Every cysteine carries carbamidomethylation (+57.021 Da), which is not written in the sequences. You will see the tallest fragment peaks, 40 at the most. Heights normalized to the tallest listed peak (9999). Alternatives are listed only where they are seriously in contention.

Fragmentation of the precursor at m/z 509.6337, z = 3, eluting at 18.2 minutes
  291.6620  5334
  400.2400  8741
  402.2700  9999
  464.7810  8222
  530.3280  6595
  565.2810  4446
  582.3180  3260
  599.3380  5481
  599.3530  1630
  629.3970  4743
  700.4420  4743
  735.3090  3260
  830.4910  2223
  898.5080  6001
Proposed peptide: KKENVVEAVQGVVK
Confidence in the match: strong, 90%
Modifications: none
Elemental formula: C67H119N19O21
Calculated mass: 1525.8828 Da
Error: -2.3 ppm
Matched intensity: 68%
Cleavages seen: 5 of 13
Peak labels:
  291.6620 b5-NH3 2+
  402.2700 y4
  464.7810 y9 2+
  530.3280 y5
  582.3180 b5-NH3
  599.3530 b5
  629.3970 y6
  700.4420 y7
  898.5080 b8

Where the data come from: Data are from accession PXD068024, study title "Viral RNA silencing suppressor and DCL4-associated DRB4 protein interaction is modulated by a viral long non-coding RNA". The sample was obtained from Nicotiana benthamiana. The sample: material: leaf; treatment: TurboID-EYFP-p14 (bait); extract: streptavidin enrichment of biotinylated proteins; dose: 200 µM biotin; time: 40 h post-infiltration plus 6 h biotin; method: timsTOF Pro 2, DDA. Enzyme used for proteolysis: trypsin.